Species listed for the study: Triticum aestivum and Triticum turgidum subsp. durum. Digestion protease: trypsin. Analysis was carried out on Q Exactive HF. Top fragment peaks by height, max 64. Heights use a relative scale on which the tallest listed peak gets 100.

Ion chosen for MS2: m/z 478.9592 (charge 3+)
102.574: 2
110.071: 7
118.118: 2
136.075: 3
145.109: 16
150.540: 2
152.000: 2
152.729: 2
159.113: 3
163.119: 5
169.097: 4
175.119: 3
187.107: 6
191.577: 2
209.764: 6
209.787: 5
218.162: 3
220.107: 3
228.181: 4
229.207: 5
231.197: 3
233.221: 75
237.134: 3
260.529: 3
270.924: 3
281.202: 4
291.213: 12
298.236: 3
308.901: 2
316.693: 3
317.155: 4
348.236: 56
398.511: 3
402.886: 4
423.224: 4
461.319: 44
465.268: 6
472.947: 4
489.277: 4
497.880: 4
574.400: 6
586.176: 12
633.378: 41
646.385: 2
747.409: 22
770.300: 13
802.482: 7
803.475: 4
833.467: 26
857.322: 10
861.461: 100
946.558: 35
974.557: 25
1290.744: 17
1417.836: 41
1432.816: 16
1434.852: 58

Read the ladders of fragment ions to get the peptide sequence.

The precursor at m/z 478.9592, charge 3+, has a neutral mass of 1433.856 Da.

y series from the C-terminal end, starting value H2O + H+ (19.018):
y1 291.213: +272.195 = K(+144.10)
y2 348.236: +57.023 = G
y3 461.319: +113.083 = L/I
y4 574.400: +113.081 = L/I
y6 802.482: +228.082 = a gap that could be M + P, or N + N
The whole peptide (MH+) lies 632.38 above the last y ion, matching a gap, not read here

b series, read from the N-terminus, starting from a proton (1.007):
b ion 633.378: +632.371 = a gap, not read here
b ion 747.409: +114.031 = N
b ion 861.461: +114.052 = N
b ion 974.557: +113.096 = L/I
Whole peptide (MH+, less water) minus the last b ion: 442.30 = a gap, not read here

These steps get as far as {632.371}NNLLGK(+144.10), leaving the gaps open. Read L as L or I.

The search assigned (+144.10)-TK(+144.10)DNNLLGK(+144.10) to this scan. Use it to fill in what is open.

632.371 Da is (+144.10)-TK(+144.10)D, whose residues add up to 632.374.
Its calculated mass is 1433.857 Da, and the precursor gives 1433.856.

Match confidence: confident
Labelled peaks: 145.109 intact tag | 218.162 a1 | 291.213 y1 | 348.236 y2 | 461.319 y3 | 472.947 precursor-H2O+++ | 574.400 y4 | 633.378 b3 | 747.409 b4 | 802.482 y6 | 833.467 a5 | 861.461 b5 | 974.557 b6 | 1434.852 precursor